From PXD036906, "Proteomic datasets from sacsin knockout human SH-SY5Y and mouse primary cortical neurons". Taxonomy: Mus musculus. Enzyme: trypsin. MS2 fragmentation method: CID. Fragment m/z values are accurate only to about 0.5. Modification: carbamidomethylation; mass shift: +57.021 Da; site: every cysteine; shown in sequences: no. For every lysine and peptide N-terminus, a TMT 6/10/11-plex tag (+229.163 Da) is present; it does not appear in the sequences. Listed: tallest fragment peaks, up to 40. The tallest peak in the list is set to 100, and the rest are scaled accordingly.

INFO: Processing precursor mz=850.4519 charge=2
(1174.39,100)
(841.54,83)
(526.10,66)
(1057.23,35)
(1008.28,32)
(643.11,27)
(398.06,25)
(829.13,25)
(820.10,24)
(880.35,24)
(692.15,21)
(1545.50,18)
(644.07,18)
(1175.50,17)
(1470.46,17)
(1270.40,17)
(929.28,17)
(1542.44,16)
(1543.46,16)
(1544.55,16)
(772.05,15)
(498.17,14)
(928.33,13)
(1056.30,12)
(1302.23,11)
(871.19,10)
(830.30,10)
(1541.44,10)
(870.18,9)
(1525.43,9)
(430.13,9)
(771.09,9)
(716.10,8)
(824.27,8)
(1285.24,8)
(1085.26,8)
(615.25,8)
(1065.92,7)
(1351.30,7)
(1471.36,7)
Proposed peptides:
- PAQPQEQPFVSSR 99%
Formula: C72[13C]4H119N20[15N]O23
Precursor mass error: +0.0 ppm
Intensity explained: 51%
Bond coverage: 4 of 12
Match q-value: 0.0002
Taxon: Mus musculus
Fragment matches:
- 692.15: y6
- 820.10: y7
- 1174.39: y10
- 398.06: b2
- 526.10: b3
- 880.35: b6
- 1008.28: b7
- 430.13: y4-H2O
- 498.17: a3
- 841.54: precursor-H2O 2+
- 1175.50: y10 isotope